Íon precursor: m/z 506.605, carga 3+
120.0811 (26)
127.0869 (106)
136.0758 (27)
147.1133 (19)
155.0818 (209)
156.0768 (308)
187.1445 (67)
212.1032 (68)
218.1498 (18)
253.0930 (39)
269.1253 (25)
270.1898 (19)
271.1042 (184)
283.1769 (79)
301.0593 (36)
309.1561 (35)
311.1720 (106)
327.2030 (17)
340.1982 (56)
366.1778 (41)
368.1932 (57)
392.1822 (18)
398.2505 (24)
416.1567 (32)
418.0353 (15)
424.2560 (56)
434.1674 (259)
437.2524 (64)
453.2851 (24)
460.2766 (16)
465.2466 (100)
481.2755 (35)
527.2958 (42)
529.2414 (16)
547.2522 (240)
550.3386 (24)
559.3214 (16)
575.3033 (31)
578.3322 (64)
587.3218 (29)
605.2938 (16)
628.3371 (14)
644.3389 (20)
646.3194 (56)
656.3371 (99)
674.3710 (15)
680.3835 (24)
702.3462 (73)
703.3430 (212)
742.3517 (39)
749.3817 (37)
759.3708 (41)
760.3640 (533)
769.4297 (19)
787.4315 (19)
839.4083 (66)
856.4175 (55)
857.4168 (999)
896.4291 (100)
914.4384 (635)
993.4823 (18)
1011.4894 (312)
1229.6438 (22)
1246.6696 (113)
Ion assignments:
147.1133 y1+
749.3817 y6+
270.1898 b2+
398.2505 b3+
527.2958 b4+
656.3371 b5+
769.4297 b6+
127.0869 b2-NH3++
Interpretation: RLQEELNM(ox)LVEK (confidence 90%)
PTMs: oxidation on M8
Molecular formula: C64H112N18O22S
Monoisotopic mass: 1516.7919 Da
Cleavages seen: 6 of 11
Neutral mass: 1516.793 Da
Residues the ladder does not order: R1-L2, N7-E11

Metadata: The study's record names Spodoptera frugiperda and Trichoplusia ni. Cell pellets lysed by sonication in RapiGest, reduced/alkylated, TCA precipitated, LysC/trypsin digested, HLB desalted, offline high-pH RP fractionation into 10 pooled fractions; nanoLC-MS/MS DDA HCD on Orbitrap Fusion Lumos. Recorded for this sample: strain: High Five; material: cells; extract: tryptic peptides, high pH reversed-phase prefractionated; method: MaxQuant Andromeda peak list, HCD FTMS. Digestion was done with trypsin. Fragment m/z values are singly charged equivalents where a charge could be assigned, and as recorded otherwise.